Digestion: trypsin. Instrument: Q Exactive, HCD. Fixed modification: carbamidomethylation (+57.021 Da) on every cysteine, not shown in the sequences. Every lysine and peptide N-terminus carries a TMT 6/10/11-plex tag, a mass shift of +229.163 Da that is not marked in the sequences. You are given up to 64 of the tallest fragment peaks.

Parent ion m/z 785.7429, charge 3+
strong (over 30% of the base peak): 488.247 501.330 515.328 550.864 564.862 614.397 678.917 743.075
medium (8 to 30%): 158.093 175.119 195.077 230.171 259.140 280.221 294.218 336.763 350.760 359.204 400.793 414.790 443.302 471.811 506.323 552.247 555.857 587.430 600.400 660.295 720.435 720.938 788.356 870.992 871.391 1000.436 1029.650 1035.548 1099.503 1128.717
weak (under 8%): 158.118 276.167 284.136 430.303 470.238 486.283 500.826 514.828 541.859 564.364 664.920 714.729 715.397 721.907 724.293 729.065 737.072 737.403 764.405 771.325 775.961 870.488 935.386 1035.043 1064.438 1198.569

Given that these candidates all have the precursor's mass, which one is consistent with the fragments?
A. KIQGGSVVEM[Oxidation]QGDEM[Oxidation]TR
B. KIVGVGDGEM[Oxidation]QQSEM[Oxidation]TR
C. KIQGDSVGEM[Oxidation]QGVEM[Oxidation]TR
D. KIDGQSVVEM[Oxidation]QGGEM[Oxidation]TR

Option A. Matching the b and y ions to the spectrum gives 16 for A, 7 for B, 8 for C and 6 for D.

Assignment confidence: 99%
Explained peaks: y1-NH3 158.093; y1 175.119; intact tag 230.171; y2-NH3 259.140; y2 276.167; b1++ 294.218; b2++ 350.760; y3-CH4SO 359.204; b3++ 414.790; b4++ 443.302; b5++ 471.811; y4-CH4SO 488.247; b6-H2O++ 506.323; b6++ 515.328; y4 552.247; b7-H2O++ 555.857; b7++ 564.862; b1 587.430; b8++ 614.397; y6-CH4SO 660.295; b9++ 678.917; y6 724.293; parent-CH4SO+++ 764.405; y7-CH4SO 788.356; y8-CH4SO 935.386; b6 1029.650; y9-CH4SO 1064.438; b7 1128.717